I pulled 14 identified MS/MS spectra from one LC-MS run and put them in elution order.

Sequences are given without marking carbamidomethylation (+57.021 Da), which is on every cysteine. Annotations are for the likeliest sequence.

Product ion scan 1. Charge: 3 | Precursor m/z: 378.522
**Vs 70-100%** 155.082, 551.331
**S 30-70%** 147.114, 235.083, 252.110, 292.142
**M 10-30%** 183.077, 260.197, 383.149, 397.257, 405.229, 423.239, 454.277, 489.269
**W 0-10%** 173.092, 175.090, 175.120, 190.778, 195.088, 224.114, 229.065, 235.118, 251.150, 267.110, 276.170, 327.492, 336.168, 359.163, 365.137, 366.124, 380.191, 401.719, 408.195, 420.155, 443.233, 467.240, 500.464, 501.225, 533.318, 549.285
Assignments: 147.114 [y1] | 173.092 [a2] | 183.077 [b2-H2O] | 260.197 [y2] | 276.170 [y5++] | 292.142 [internal HPG] | 383.149 [internal MNH] | 397.257 [y3] | 401.719 [y7++] | 454.277 [y4] | 467.240 [y8++] | 551.331 [y5]
Assignment: EAMNHPGHLK
P(correct): 99%
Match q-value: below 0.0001

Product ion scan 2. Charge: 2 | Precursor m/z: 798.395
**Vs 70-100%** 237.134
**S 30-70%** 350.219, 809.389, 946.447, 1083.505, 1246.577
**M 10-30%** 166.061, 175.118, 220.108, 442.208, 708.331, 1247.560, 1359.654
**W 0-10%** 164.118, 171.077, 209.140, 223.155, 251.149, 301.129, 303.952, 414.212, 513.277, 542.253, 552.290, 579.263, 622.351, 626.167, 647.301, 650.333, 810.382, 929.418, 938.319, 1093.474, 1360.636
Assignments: 175.118 [y1] | 209.140 [a2] | 223.155 [internal HI-CO] | 237.134 [b2] | 251.149 [internal HI] | 301.129 [internal YH] | 350.219 [b3] | 414.212 [internal HIY] | 513.277 [b4] | 542.253 [y9++] | 650.333 [b5] | 708.331 [y6] | 809.389 [y7] | 929.418 [y8-NH3] | 946.447 [y8] | 1083.505 [y9] | 1246.577 [y10] | 1359.654 [y11]
Assignment: VHIYHHTGNNTFR
P(correct): 99%
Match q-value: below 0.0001

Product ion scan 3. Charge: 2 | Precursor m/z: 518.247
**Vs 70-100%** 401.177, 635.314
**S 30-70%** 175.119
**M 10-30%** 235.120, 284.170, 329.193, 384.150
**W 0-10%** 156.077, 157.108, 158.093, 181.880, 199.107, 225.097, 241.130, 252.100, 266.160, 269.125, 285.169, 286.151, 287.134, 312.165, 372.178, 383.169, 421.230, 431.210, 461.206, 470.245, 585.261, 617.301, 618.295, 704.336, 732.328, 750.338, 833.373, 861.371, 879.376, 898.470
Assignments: 157.108 [y1-H2O] | 158.093 [y1-NH3] | 175.119 [y1] | 269.125 [b2-NH3] | 286.151 [b2] | 287.134 [y2-NH3] | 383.169 [b3-H2O] | 384.150 [b3-NH3] | 401.177 [b3] | 585.261 [b5] | 617.301 [y5-H2O] | 635.314 [y5] | 704.336 [a6] | 732.328 [b6] | 750.338 [y6] | 833.373 [a7] | 861.371 [b7] | 879.376 [y7]
Assignment: REDPSFER
P(correct): 99%
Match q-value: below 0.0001

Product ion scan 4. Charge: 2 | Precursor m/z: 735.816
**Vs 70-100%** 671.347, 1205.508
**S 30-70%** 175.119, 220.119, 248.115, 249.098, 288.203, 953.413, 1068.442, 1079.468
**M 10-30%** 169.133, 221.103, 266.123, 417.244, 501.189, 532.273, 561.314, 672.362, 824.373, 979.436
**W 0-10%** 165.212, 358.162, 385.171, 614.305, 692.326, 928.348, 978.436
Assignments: 175.119 [y1] | 248.115 [b2-H2O] | 249.098 [b2-NH3] | 266.123 [b2] | 288.203 [y2] | 358.162 [internal DEI] | 385.171 [b3-H2O] | 417.244 [y3] | 501.189 [b4-NH3] | 532.273 [y4] | 824.373 [y6] | 953.413 [y7] | 1068.442 [y8] | 1205.508 [y9]
Assignment: QHHDEYEDEIR
P(correct): 99%
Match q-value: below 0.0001

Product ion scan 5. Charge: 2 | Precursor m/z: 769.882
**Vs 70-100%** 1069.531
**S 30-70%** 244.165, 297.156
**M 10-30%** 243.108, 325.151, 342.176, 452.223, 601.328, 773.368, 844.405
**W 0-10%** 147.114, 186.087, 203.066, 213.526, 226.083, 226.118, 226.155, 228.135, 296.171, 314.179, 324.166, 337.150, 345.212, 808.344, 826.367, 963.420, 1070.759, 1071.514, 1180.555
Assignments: 147.114 [y1] | 186.087 [b2] | 226.083 [b3-NH3] | 226.118 [internal QP] | 226.155 [y2-H2O] | 228.135 [internal VQ] | 243.108 [b3] | 244.165 [y2] | 297.156 [internal PQA] | 314.179 [a4] | 324.166 [b4-H2O] | 325.151 [b4-NH3] | 342.176 [b4] | 345.212 [y3] | 452.223 [b5-H2O] | 601.328 [y6] | 773.368 [y8] | 844.405 [y9] | 1069.531 [y11] | 1180.555 [y12-NH3]
Assignment: QGGVQPQAGDGAQTPK
P(correct): 99%
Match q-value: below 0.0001

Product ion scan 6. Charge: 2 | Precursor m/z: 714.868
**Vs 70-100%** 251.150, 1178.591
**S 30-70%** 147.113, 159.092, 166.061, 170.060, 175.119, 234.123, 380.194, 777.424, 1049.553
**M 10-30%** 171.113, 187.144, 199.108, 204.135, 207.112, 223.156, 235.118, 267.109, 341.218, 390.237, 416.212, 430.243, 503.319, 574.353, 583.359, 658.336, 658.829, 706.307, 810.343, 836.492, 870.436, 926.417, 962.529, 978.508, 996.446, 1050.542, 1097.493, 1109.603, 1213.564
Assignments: 147.113 [y1] | 223.156 [a2] | 251.150 [b2] | 380.194 [b3] | 390.237 [y4] | 503.319 [y5] | 574.353 [y6] | 658.336 [y12++] | 926.417 [b8] | 978.508 [y9] | 1049.553 [y10] | 1178.591 [y11]
Assignment: IHEACMLALGSVK
P(correct): 99%
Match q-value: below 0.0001

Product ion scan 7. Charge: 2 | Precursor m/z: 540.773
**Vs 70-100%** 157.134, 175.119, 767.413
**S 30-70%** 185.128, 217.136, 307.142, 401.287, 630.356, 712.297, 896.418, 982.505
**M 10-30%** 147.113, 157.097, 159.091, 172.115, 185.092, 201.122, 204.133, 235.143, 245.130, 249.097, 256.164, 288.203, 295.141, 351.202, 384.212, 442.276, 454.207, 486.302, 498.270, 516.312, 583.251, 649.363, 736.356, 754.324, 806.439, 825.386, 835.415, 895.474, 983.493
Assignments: 147.113 [y1] | 157.134 [a2] | 185.128 [b2] | 256.164 [b3] | 307.142 [y2] | 454.207 [y3] | 583.251 [y4] | 712.297 [y5] | 825.386 [y6] | 896.418 [y7]
Assignment: ALAIEEFCK
P(correct): 99%
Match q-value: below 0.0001

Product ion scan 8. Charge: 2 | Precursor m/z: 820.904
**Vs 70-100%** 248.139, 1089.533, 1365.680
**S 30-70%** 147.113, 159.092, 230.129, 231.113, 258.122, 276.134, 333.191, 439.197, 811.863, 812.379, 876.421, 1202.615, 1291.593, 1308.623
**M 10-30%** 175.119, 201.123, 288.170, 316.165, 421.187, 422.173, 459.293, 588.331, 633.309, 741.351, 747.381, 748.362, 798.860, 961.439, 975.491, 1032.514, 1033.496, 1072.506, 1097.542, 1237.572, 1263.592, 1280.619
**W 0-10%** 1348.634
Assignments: 147.113 [y1] | 159.092 [W immonium] | 248.139 [a2] | 258.122 [b2-H2O] | 276.134 [b2] | 316.165 [y2-NH3] | 333.191 [y2] | 421.187 [b3-H2O] | 422.173 [b3-NH3] | 439.197 [b3] | 747.381 [y5] | 748.362 [b6-NH3] | 876.421 [y6] | 975.491 [y7] | 1072.506 [y8-NH3] | 1089.533 [y8] | 1202.615 [y9] | 1291.593 [b10-NH3] | 1308.623 [b10] | 1365.680 [y10]
Assignment: QFYINVEREEWK
P(correct): 99%
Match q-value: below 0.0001

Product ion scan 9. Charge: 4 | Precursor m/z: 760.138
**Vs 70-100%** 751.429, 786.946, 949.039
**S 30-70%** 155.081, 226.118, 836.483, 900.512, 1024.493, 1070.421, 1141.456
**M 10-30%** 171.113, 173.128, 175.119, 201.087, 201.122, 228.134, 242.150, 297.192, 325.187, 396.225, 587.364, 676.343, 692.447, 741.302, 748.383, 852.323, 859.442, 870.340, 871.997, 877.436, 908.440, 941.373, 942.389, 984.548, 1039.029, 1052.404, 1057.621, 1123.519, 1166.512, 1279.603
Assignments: 155.081 [internal PG] | 171.113 [internal AV] | 175.119 [y1] | 201.087 [internal EA] | 226.118 [internal APG] | 228.134 [internal GAV] | 242.150 [internal AVA] | 325.187 [internal PGAV] | 396.225 [internal PGAVA] | 587.364 [y10++] | 692.447 [y6] | 741.302 [b7] | 751.429 [y14++] | 786.946 [y15++] | 836.483 [y16++] | 852.323 [b8-H2O] | 870.340 [b8] | 871.997 [y17++] | 900.512 [y18++] | 941.373 [b9] | 949.039 [y19++] | 984.548 [y20++] | 1052.404 [b10-H2O] | 1057.621 [y9-NH3] | 1070.421 [b10] | 1141.456 [b11]
Assignment: EMAHGSQEAEAPGAVAGAAEVPREPPILPR
P(correct): 90%
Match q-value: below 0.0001

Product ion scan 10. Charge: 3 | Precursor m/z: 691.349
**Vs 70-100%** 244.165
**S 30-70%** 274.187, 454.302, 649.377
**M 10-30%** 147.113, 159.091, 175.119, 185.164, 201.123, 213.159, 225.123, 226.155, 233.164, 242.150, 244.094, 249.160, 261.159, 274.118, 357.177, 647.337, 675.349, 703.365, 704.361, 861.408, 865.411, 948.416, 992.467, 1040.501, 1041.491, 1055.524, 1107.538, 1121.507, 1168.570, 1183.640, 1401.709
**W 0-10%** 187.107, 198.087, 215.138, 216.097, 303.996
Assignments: 147.113 [y1] | 159.091 [W immonium] | 225.123 [b2-NH3] | 226.155 [y2-H2O] | 242.150 [b2] | 244.165 [y2] | 357.177 [b3] | 454.302 [y4] | 1183.640 [y10] | 1401.709 [y12]
Assignment: IQDWQSMYQSTHIPIPK
P(correct): 90%
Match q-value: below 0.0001

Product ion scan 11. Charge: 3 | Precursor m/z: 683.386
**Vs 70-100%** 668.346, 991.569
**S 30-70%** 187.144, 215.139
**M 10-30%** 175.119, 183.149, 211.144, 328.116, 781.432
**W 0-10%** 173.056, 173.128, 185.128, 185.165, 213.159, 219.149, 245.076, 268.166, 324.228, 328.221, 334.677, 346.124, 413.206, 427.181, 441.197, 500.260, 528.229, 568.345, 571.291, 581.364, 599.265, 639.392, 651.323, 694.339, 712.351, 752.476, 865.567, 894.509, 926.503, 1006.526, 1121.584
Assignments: 175.119 [y1] | 183.149 [internal IP-CO] | 185.128 [internal LA] | 187.144 [a2] | 211.144 [internal IP] | 215.139 [b2] | 245.076 [internal DE] | 324.228 [internal IPL] | 328.116 [internal DET-H2O] | 328.221 [b3] | 334.677 [y6++] | 346.124 [internal DET] | 500.260 [y4] | 571.291 [y5] | 581.364 [b6-H2O] | 651.323 [y6-NH3] | 668.346 [y6] | 781.432 [y7] | 894.509 [y8] | 991.569 [y9]
Assignment: TLLATVDETIPLLPASTHR
P(correct): 99%
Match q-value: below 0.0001

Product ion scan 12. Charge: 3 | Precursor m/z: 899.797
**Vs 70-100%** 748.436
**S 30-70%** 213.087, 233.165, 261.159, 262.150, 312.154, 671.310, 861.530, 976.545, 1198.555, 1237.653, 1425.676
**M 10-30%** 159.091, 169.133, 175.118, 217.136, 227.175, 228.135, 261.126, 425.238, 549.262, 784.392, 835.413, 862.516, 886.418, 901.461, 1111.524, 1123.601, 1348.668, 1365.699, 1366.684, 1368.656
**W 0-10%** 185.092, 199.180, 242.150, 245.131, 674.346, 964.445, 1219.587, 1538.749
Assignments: 175.118 [y1] | 185.092 [internal DP-CO] | 199.180 [internal LI-CO] | 213.087 [internal DP] | 217.136 [a2] | 227.175 [internal LI] | 228.135 [internal NI] | 242.150 [internal IQ] | 245.131 [b2] | 262.150 [y2] | 312.154 [internal PDV] | 425.238 [internal PDVI] | 671.310 [b6] | 674.346 [y11-H2O++] | 748.436 [y6] | 784.392 [b7] | 861.530 [y7] | 976.545 [y8] | 1123.601 [y9] | 1219.587 [b11] | 1237.653 [y10] | 1348.668 [y11-NH3] | 1365.699 [y11]
Assignment: IMDPDVITGYNIQNFDLPYLISR
P(correct): 99%
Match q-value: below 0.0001

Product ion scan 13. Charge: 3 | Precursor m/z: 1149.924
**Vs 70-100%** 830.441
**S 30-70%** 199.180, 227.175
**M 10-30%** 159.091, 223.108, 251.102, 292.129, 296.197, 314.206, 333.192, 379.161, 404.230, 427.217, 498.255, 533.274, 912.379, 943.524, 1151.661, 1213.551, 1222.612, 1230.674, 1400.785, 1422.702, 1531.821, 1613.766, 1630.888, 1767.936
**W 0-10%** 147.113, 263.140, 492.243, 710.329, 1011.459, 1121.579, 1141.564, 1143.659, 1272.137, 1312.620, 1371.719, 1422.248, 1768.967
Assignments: 147.113 [y1] | 159.091 [W immonium] | 199.180 [a2] | 223.108 [internal SY-CO] | 227.175 [b2] | 251.102 [internal SY] | 292.129 [internal YQ] | 296.197 [b3-H2O] | 314.206 [b3] | 333.192 [y2] | 379.161 [internal SYQ] | 404.230 [y3] | 427.217 [internal PSLE] | 492.243 [internal LSYQ] | 498.255 [internal PSLEA] | 533.274 [y4] | 830.441 [y7] | 943.524 [y8] | 1230.674 [y11] | 1400.785 [y13] | 1531.821 [y14] | 1630.888 [y15] | 1767.936 [y16]
Assignment: LLSYQTSLVSDGETWHVMGISSLLPSLEAWK
P(correct): 99%
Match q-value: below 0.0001

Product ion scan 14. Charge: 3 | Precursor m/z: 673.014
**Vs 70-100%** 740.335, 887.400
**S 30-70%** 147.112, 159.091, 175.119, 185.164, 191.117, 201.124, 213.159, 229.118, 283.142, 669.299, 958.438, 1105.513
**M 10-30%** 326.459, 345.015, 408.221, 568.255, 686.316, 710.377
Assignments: 147.112 [y1] | 159.091 [W immonium] | 185.164 [a2] | 201.124 [internal SI] | 213.159 [b2] | 408.221 [y4] | 568.255 [y5] | 669.299 [y6] | 740.335 [y7] | 887.400 [y8] | 958.438 [y9] | 1105.513 [y10]
Assignment: VLEWIASIFAFATCGGFK
P(correct): 99%
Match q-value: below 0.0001

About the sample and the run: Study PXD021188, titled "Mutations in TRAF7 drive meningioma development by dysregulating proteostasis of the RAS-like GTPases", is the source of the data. The sample comes from Homo sapiens. The study asks how loss of the E3 ubiquitin ligase TRAF7, mutated in meningioma, rewires the proteome of primary meningeal cells. These shotgun proteome runs likely compare TRAF7 knockdown (shTRAF7) with GFP control knockdown (shGFP), in triplicate. Recorded for this sample: material: primary meningeal cells; extract: tryptic digest, total proteome. The sample was digested using trypsin. The instrument used was Q Exactive HF.